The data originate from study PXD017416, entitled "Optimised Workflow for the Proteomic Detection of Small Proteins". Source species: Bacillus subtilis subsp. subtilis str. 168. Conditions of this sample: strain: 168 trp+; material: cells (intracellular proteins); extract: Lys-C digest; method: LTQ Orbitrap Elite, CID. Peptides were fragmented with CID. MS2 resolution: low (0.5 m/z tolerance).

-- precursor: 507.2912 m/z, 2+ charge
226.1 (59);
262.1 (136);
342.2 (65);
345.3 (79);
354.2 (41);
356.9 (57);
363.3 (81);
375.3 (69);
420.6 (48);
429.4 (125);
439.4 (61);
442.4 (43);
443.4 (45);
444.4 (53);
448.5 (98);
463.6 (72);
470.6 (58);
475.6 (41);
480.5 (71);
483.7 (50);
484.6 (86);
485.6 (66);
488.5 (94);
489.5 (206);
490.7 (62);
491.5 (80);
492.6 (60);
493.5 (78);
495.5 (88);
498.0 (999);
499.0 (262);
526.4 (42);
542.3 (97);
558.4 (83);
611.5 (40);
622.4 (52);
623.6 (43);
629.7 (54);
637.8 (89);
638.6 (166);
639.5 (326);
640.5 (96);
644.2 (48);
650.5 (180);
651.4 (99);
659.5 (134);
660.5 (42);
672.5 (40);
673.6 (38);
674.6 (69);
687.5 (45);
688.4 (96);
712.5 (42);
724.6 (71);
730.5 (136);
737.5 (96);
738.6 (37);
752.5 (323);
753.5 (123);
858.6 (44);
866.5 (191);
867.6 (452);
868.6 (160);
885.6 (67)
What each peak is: y2 262.1 | y3 375.3 | y6 672.5 | y8^2+ 429.4 | b4 439.4 | b5 526.4 | b6 639.5 | b7 752.5 | b8 867.6 | y5-NH3 558.4 | b6-NH3 622.4 | precursor-H2O^2+ 498.0 | b6 isotope 640.5 | b7 isotope 753.5 | b8 isotope 868.6
Best match: RANPSLLDK
Confidence in the match: 0.99
Modified residues: none
Molecular formula: C43H76N14O14
Theoretical neutral mass: 1012.5665 Da
Share of listed intensity explained: 44%
Residues whose order the peaks leave open: A2-N3